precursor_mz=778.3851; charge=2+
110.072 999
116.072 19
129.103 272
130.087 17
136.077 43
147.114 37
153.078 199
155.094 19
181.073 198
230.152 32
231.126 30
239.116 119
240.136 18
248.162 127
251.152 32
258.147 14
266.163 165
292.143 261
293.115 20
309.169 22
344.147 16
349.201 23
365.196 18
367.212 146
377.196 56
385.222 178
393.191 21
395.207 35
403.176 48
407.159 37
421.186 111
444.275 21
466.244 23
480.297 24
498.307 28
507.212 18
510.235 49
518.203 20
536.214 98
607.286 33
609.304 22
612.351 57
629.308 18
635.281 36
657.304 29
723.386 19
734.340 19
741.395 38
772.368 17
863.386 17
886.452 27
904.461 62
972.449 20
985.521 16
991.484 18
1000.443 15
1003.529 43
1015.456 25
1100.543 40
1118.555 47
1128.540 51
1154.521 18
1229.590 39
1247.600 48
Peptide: [Carbamyl]-HKEDVYENLHTK
Posterior probability: 90%
Modified residues: carbamylation on the N-terminus
Molecular formula: C67H102N20O23
Precursor error: +8.3 ppm
Share of listed intensity explained: 82%
Bond coverage: 11 of 11
Measured neutral mass: 1554.756 Da
Order not shown by the fragments: none
Ion assignments: 110.072 -> imm. H | 129.103 -> y1-H2O | 130.087 -> y1-NH3 | 136.077 -> imm. Y | 147.114 -> y1 | 153.078 -> a1 | 181.073 -> b1 | 230.152 -> y2-H2O | 239.116 -> int(HT) | 240.136 -> int(KE-H2O) | 248.162 -> y2 | 251.152 -> int(LH) | 258.147 -> int(KE) | 292.143 -> b2-NH3 | 293.115 -> int(YE) | 309.169 -> b2 | 344.147 -> int(EDV) | 365.196 -> int(NLH) | 367.212 -> y3-H2O | 385.222 -> y3 | 407.159 -> int(YEN) | 421.186 -> b3-NH3 | 466.244 -> int(NLHT) | 480.297 -> y4-H2O | 498.307 -> y4 | 507.212 -> int(EDVY) | 536.214 -> b4-NH3 | 612.351 -> y5 | 635.281 -> b5-NH3 | 723.386 -> y6-H2O | 741.395 -> y6 | 886.452 -> y7-H2O | 904.461 -> y7 | 985.521 -> y8-H2O | 1003.529 -> y8 | 1100.543 -> y9-H2O | 1118.555 -> y9 | 1154.521 -> b9-NH3 | 1229.590 -> y10-H2O | 1247.600 -> y10

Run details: The biological material was derived from Homo sapiens. Sample conditions: clinical group: histologically normal; time: adult; material: monocytes; extract: basic reversed-phase peptide fractionation; method: basic reversed-phase fractionation, LTQ Orbitrap Velos; fraction: 11. Protease: trypsin. Fragmented using HCD.